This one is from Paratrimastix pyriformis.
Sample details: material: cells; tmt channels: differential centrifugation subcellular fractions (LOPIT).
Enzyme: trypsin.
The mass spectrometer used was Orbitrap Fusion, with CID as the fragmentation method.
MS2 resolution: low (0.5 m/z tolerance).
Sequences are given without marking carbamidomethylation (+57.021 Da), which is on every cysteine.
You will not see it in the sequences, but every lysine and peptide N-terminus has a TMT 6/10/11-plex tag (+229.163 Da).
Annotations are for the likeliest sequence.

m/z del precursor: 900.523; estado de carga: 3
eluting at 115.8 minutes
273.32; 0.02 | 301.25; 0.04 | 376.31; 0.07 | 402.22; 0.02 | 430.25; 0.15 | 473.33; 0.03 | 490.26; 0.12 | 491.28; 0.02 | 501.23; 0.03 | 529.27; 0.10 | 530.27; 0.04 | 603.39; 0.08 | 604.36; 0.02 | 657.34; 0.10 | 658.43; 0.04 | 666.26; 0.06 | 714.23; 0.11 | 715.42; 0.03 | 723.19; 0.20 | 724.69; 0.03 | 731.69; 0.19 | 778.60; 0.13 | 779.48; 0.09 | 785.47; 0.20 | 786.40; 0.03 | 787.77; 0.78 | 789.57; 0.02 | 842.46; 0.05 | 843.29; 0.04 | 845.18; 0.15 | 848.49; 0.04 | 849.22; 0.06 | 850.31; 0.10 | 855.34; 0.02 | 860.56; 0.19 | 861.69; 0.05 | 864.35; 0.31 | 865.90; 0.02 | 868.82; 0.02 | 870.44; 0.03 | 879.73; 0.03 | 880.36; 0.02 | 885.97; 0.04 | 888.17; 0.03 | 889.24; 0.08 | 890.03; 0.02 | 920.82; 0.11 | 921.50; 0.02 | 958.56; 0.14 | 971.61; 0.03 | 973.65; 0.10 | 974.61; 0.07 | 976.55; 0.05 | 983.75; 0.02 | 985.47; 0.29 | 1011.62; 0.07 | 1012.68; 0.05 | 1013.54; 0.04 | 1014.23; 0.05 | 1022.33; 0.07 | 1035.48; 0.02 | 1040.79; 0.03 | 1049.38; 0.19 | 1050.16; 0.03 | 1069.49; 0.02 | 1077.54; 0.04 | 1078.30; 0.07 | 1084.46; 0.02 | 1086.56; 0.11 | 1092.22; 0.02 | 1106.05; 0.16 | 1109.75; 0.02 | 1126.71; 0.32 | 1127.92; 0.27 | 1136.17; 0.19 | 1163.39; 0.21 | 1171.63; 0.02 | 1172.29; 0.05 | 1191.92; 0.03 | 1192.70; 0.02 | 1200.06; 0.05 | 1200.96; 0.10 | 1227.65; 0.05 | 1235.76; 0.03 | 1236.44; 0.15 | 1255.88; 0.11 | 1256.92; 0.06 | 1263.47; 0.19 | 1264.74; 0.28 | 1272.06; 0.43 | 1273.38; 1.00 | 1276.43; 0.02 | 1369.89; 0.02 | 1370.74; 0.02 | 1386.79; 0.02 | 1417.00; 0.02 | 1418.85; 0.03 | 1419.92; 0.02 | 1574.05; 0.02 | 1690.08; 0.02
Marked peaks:
- y1 +K, 376.31
- y2 +N, 490.26
- y3 +L, 603.39
- y4 +Q, 731.69
- y5 +E, 860.56
- y6 +I, 973.65
- y8++ +NK, 723.19
- y9 +E, 1574.05
- y9++, 787.77
- y10++ +D, 845.18
- y12++ +LL, 958.56
- y13++ +Q, 1022.33
- y14++ +Q, 1086.56
- b1 +A, 301.25
- b2 +E, 430.25
- b3 +V, 529.27
- b4 +Q, 657.34
- b5 +Q, 785.47
- b7 +LL, 1011.62
- b8 +D, 1126.71
- b10 +EN, 1369.89
- b11++ +K, 864.35
- b12++ +I, 920.82
- b13++ +E, 985.47
- b14++ +Q, 1049.38
- b15++ +L, 1106.05
- y2-NH3, 473.33
- y5-H2O, 842.46
- y8-H2O++, 714.23
- y9-H2O++, 778.60
- a2, 402.22
- y2 M+1, 491.28
- b3 M+1, 530.27
- y3 M+1, 604.36
- b4 M+1, 658.43
- b5 M+1, 786.40
- y5 M+1, 861.69
- y6 M+1, 974.61
- b7 M+1, 1012.68
- b10 M+1, 1370.74
Sequences that fit: {"AEVQQLLDENKIEQLNK": 0.99}
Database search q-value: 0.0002 | From protein: Phosphoglucomutase (PAPYR_2084, A0ABQ8UQT0) | Location: 25-41 | Taxon: Paratrimastix pyriformis | Measured neutral mass: 2698.547 Da